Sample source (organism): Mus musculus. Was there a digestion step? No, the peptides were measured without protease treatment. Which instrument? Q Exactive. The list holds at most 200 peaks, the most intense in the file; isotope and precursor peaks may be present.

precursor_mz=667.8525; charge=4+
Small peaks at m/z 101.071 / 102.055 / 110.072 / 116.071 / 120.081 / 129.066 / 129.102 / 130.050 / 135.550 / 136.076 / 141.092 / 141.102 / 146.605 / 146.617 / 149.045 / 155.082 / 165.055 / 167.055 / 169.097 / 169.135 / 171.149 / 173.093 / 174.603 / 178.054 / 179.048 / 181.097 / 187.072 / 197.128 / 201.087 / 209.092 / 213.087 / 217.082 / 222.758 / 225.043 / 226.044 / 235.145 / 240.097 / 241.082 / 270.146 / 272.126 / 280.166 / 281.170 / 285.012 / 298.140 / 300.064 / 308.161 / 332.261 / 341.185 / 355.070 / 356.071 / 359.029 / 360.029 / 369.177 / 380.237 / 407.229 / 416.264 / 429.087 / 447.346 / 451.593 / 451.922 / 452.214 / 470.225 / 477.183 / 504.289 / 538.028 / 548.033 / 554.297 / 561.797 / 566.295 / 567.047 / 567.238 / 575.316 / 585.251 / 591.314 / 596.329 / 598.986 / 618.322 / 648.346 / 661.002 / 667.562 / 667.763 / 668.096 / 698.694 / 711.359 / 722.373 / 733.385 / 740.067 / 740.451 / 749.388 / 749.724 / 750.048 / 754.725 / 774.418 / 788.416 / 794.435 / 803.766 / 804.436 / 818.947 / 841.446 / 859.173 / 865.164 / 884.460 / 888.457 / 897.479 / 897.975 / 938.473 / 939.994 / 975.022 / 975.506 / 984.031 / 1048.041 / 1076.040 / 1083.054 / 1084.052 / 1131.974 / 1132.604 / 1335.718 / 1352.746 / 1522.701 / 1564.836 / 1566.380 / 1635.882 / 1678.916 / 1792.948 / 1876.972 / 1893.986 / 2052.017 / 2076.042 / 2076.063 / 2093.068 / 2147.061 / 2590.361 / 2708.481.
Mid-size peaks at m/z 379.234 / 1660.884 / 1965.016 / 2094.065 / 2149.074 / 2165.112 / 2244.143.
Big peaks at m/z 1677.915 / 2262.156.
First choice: [Gln->pyro-Glu]-QPVVPAEATDPVEQRAQEAPRRQL
Confidence: 0.90
Precursor error: +3.0 ppm | Matched intensity: 84% | Source protein: Cholecystokinin (Cck, P09240) | Protein positions: 21-44 | Species: Mus musculus | Precursor neutral mass: 2667.381 Da | Order taken from the database: Q1-P2, P11-E13, Q14-E18, A19-R21, R22-L24
Peak identities: 101.071 immonium Q; 102.055 immonium E; 141.102 int PA-CO; 155.082 int AT-H2O; 169.097 int PA; 169.135 int PV-CO; 173.093 int AT; 181.097 a2; 197.128 int PV; 201.087 int AE; 209.092 b2; 213.087 int DP; 217.082 int TD; 272.126 int AEA; 280.166 a3; 281.170 a3 isotope; 298.140 int PAE; 308.161 b3; 369.177 int PAEA; 379.234 a4; 380.237 a4 isotope; 407.229 b4; 416.264 y3; 451.593 y11+++; 470.225 int PAEAT; 575.316 b6; 585.251 int PAEATD; 698.694 y18+++; 722.373 y19+++; 740.451 y6; 754.725 y20+++; 888.457 y15-NH3++; 1083.054 y19++; 1335.718 y11-NH3; 1352.746 y11; 1660.884 y14-NH3; 1677.915 y14; 1678.916 y14 isotope; 1792.948 y15; 1876.972 y16-NH3; 1893.986 y16; 1965.016 y17; 2076.063 y18-H2O; 2094.065 y18; 2165.112 y19; 2244.143 y20-H2O; 2262.156 y20